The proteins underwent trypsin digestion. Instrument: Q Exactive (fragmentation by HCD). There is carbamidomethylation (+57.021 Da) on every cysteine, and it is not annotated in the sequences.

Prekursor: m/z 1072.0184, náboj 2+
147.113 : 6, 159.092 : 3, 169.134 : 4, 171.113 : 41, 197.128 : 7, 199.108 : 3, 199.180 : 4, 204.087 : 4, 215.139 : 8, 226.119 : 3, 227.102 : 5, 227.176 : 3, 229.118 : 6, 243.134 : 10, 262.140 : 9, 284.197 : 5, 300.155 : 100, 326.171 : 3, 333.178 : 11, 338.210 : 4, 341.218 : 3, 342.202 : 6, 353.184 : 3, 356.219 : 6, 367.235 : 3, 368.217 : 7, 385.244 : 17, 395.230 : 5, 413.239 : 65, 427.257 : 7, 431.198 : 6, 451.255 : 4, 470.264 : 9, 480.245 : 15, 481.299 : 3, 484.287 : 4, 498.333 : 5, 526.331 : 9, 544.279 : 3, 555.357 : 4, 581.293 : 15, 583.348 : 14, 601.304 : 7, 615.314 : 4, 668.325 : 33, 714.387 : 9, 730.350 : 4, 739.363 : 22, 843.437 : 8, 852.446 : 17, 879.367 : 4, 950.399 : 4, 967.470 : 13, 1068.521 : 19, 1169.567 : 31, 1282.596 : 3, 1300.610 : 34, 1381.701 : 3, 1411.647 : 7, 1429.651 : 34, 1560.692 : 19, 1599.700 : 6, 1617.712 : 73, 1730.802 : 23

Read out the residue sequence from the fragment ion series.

Taking the precursor at m/z 1072.0184 with its charge of 2+, we get a neutral mass of 2142.022 Da.

y series (read from the C-terminus; start 19.018, water plus a proton):
y1 147.113: +128.095 = K
y2 262.140: +115.027 = D
y3 333.178: +71.038 = A
y4 480.245: +147.067 = F
y5 581.293: +101.048 = T
y6 668.325: +87.032 = S
y7 739.363: +71.038 = A
y8 852.446: +113.083 = L/I
y9 967.470: +115.024 = D
y10 1068.521: +101.051 = T
y11 1169.567: +101.046 = T
y12 1300.610: +131.043 = M
y13 1429.651: +129.041 = E
y14 1560.692: +131.041 = M
y15 1617.712: +57.020 = G
y16 1730.802: +113.090 = L/I
Delta mass, final y ion to intact peptide (MH+): 412.23 = an open gap

b ladder from the N-terminus, baseline proton = 1.007:
b2 171.113: +170.106 = a gap that may be A + V, or G + L/I (this step gives no order)
b3 300.155: +129.042 = E
b4 413.239: +113.084 = L/I
b6 583.348: +170.109 = a gap that may be A + V, or G + L/I (this step gives no order)
b7 714.387: +131.039 = M

Result: [170.106]ELLGMEMTTDLASTFADK, incomplete where a mass is shown. L = Leu or Ile.

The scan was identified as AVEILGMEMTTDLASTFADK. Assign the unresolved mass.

Gap 170.106 -> AV (170.106)
Peptide mass: 2142.022 Da (calculated).

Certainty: 0.99
Marked peaks: 147.11 = y1, 171.11 = b2, 199.18 = int IL-CO, 215.14 = int EI-CO, 227.18 = int IL, 229.12 = int VE, 243.13 = int EI, 262.14 = y2, 284.20 = int ILG, 300.16 = b3, 333.18 = y3, 338.21 = int EIL-H2O, 342.20 = int VEI, 356.22 = int EIL, 385.24 = a4, 395.23 = b4-H2O, 413.24 = b4, 431.20 = int LGME, 480.25 = y4, 581.29 = y5, 583.35 = b6, 668.33 = y6, 714.39 = b7, 739.36 = y7, 852.45 = y8, 967.47 = y9, 1068.52 = y10, 1169.57 = y11, 1282.60 = y12-H2O, 1300.61 = y12, 1411.65 = y13-H2O, 1429.65 = y13, 1560.69 = y14, 1599.70 = y15-H2O, 1617.71 = y15, 1730.80 = y16